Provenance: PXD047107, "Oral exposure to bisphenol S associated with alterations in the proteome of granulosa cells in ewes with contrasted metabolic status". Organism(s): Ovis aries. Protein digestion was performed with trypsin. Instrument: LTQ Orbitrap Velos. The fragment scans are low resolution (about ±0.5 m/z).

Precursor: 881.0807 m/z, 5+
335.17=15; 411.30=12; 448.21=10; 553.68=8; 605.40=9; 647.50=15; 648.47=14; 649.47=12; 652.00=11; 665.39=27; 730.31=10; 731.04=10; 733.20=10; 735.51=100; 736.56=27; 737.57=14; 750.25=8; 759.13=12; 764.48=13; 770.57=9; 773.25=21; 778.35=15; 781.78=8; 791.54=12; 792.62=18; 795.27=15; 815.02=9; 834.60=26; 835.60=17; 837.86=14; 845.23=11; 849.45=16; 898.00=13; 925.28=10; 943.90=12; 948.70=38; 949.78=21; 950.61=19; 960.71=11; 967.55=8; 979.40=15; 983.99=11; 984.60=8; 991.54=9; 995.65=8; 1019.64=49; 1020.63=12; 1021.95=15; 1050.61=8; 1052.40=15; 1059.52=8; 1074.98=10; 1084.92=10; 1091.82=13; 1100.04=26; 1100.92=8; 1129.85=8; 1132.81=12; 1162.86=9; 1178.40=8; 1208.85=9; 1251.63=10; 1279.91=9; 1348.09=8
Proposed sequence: LLSHTLLVTLAC[+57.0215]HLPNDFTPAVHASLDK[+57.0215]FLANVSTVLTSK (confidence 30%); else LLSHTLLVTLAC[+57.0215]HLPNDFTPAVH[+57.0215]ASLDKFLANVSTVLTSK (confidence 15%); else LLSHTLLVTLAC[+57.0215]H[+57.0215]LPNDFTPAVHASLDKFLANVSTVLTSK (confidence 10%); else LLSHTLLVTLAC[+57.0215]HLPND[+57.0215]FTPAVHASLDKFLANVSTVLTSK (confidence 5%); else something unlisted (confidence 40%)
The site of the modification is ambiguous.
Peak annotations for the first candidate: [(335.17, "y3"), (448.21, "y4"), (735.51, "y7"), (834.60, "y8"), (948.70, "y9"), (1019.64, "y10"), (1132.81, "y11"), (1279.91, "y12"), (733.20, "y13^2"), (1208.85, "y33^3"), (665.39, "b6"), (1091.82, "b10"), (1162.86, "b11"), (647.50, "b6-H2O"), (960.71, "b9-H2O"), (736.56, "y7+i"), (835.60, "y8+i"), (949.78, "y9+i"), (1020.63, "y10+i")]